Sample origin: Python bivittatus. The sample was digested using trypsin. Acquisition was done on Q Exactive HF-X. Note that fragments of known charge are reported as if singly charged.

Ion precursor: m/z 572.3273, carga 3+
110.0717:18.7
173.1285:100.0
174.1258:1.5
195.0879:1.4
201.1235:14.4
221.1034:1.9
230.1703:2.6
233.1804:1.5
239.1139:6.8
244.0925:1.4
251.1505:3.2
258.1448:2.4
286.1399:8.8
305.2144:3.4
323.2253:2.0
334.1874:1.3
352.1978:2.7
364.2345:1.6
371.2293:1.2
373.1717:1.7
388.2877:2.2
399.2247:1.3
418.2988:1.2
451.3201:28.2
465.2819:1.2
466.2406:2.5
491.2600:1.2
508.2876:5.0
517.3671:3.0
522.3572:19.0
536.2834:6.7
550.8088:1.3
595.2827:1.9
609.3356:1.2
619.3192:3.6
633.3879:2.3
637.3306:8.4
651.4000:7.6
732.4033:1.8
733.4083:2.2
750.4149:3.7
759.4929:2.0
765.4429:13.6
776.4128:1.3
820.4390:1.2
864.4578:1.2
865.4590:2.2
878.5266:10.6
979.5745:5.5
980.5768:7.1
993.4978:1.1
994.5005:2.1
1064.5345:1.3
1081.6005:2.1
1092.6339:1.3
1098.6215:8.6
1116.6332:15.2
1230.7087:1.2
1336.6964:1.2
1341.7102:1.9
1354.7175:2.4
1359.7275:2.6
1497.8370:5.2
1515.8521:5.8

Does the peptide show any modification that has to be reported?
Yes, namely a TMTpro tag on K13.

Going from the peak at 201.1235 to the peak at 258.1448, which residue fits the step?
Observed 57.0213, residue mass 57.0215, matched to glycine (G).

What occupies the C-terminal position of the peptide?
Lysine, i.e. K.

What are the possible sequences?
#1 SLGDLIHTLNEAK[TMTpro]	99%

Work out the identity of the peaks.
- y1, 451.3201
- y2, 522.3572
- y3, 651.4000
- y4, 765.4429
- y5, 878.5266
- y6, 979.5745
- y7, 1116.6332
- b2, 201.1235
- b3, 258.1448
- b4, 373.1717
- y3-H2O, 633.3879
- y7-H2O, 1098.6215
- y11-NH3, 1497.8370
- a2, 173.1285
- int HT-H2O, 221.1034
- int HT, 239.1139
- int NE, 244.0925
- int IH, 251.1505
- int LGD, 286.1399
- int IHT-H2O, 334.1874
- int IHT, 352.1978
- int LIH, 364.2345
- int LGDL, 399.2247
- int LIHT, 465.2819
- int HTLN, 466.2406
- H immonium, 110.0717
- whole tag, 305.2144

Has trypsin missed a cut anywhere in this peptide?
No, none.